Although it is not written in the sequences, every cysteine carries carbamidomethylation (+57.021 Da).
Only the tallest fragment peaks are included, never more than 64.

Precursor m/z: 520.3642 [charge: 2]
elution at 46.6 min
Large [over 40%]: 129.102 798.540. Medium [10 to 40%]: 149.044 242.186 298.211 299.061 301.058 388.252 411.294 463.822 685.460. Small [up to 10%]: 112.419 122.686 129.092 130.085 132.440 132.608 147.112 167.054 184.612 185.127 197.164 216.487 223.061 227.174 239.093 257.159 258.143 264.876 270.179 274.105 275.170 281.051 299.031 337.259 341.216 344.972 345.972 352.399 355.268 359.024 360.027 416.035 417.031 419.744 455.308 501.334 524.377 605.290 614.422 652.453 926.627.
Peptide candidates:
#1 IKLALLLQK 0.99
PTMs: none | Molecular formula: C50H94N12O11 | Calculated mass: 1038.7165 Da | Precursor mass error: -2.6 ppm | Matched intensity: 69% | Cleavages seen: 8 of 8 | Precursor neutral mass: 1038.714 Da
Fragment ions: {"129.102": "y1-H2O", "798.540": "y7", "685.460": "y6", "463.822": "y8^2", "242.186": "b2", "298.211": "LAL internal", "411.294": "LALL internal", "388.252": "y3", "614.422": "y5", "355.268": "b3", "455.308": "y8-NH3^2", "258.143": "y2-NH3", "275.170": "y2", "926.627": "y8", "227.174": "LL internal", "501.334": "y4", "337.259": "b3-H2O", "185.127": "LA internal", "257.159": "y2-H2O", "147.112": "y1", "130.085": "y1-NH3"}

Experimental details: Sample source (organism): Homo sapiens. Proteins were digested with trypsin. MS2 fragmentation method: HCD.